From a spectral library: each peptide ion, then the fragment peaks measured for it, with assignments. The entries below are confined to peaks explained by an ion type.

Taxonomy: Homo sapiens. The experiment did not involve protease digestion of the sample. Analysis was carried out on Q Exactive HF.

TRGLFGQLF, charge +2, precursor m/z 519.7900
* 873.493	18 b8
* 845.500	25 a8
* 760.412	100 b7
* 732.415	23 a7
* 632.353	16 b6
* 575.329	12 b5
* 428.262	7 b4
* 279.171	15 y2
* 205.097	2 int. FG
* 186.088	6 int. GQ
* 166.086	31 y1
* 120.081	31 immonium F
* 101.071	6 immonium Q
* 86.097	63 immonium L/I
* 84.045	5 immonium Q-NH3
ID confidence: 99%

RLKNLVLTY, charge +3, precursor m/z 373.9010
* 724.486	14 b6
* 696.490	55 a6
* 625.414	22 b5
* 597.421	17 a5
* 512.332	5 b4
* 460.806	2 b8-H2O 2+
* 398.290	4 b3
* 354.233	5 b6-NH3 2+
* 304.698	2 b5-NH3 2+
* 283.130	7 y2
* 270.193	2 b2
* 182.082	60 y1
* 136.076	100 immonium Y
* 86.097	55 immonium L/I
* 84.082	4 immonium K-NH3
ID confidence: 99%

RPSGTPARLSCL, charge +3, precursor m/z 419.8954
* 1023.573	15 b10
* 1005.560	9 b10-H2O
* 759.420	100 y7
* 662.367	24 y6
* 628.326	3 int. PARLSC
* 591.329	3 y5
* 563.794	15 b11 2+
* 499.264	20 b5
* 481.253	4 b5-H2O
* 471.269	13 a5
* 412.230	12 b8 2+
* 403.222	5 b8-H2O 2+
* 398.215	24 b4
* 370.220	3 a4
* 254.162	13 b2
* 235.112	2 y2
* 132.102	30 y1
* 112.088	3 immonium R-NH3
ID confidence: 99%

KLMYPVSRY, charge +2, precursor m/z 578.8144
* 1028.526	49 y8
* 915.441	100 y7
* 784.399	36 y6
* 621.337	74 y5
* 570.297	3 precursor-NH3 2+
* 536.292	4 b4
* 508.296	3 a4
* 392.704	2 y6 2+
* 373.229	5 b3
* 355.217	4 b3-H2O
* 311.172	2 y5 2+
* 295.112	2 int. MY
* 242.187	7 b2
* 225.161	3 b2-NH3
* 224.176	2 b2-H2O
* 182.082	3 y1
* 136.076	18 immonium Y
* 104.054	2 immonium M
* 101.108	6 a1
* 86.097	17 immonium L/I
* 84.082	60 immonium K-NH3
ID confidence: 99%